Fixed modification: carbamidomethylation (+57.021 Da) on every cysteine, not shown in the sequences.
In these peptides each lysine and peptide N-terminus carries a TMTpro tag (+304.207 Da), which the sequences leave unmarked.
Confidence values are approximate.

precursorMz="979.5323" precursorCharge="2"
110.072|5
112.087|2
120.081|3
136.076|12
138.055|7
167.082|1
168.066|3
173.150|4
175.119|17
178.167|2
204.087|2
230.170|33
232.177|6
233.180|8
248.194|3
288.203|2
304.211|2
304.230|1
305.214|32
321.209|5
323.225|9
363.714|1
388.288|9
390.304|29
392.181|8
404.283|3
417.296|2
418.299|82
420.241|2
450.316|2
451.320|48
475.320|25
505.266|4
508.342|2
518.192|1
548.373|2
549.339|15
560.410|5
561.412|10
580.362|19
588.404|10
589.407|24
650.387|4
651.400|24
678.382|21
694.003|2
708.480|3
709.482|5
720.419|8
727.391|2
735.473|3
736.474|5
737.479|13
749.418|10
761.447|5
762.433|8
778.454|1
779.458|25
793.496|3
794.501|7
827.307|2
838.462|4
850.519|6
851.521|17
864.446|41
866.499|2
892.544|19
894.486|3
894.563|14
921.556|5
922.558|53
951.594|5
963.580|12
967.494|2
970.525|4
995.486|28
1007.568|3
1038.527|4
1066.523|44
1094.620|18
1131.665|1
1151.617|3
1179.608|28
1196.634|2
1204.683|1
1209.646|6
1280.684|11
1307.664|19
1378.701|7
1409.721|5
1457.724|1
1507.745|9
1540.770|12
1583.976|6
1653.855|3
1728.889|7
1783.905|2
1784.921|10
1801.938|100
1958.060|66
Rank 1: LMEADMAIQAEK
Probability correct: 0.99
Other possibilities: nothing close
Mods: only the fixed ones
Chemical formula: C72[13C]14H146N16[15N]4O26S2
Error: -0.5 ppm
Bond coverage: 11 of 11
Protein's organism: Python bivittatus
Fragment annotation:
305.214 intact tag
390.304 a1
418.299 b1
451.320 y1
549.339 b2
580.362 y2
650.387 a3
651.400 y3
678.382 b3
749.418 b4
761.447 y4-H2O
762.433 y4-NH3
779.458 y4
864.446 b5
892.544 y5
963.580 y6
967.494 a6
970.525 p-H2O^2
995.486 b6
1038.527 a7
1066.523 b7
1094.620 y7
1151.617 a8
1179.608 b8
1209.646 y8
1280.684 y9
1307.664 b9
1378.701 b10
1409.721 y10
1507.745 b11
1540.770 y11
1958.060 p

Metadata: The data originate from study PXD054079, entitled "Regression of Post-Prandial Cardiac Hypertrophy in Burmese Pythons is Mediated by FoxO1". The origin of the sample is Python bivittatus. Sample details: material: heart ventricle tissue; mixed: pooled feeding timepoints (TMT multiplex). enzyme=trypsin. The peptides were measured on Q Exactive HF-X. Where isotope peaks gave a fragment's charge, it was converted to its singly charged m/z.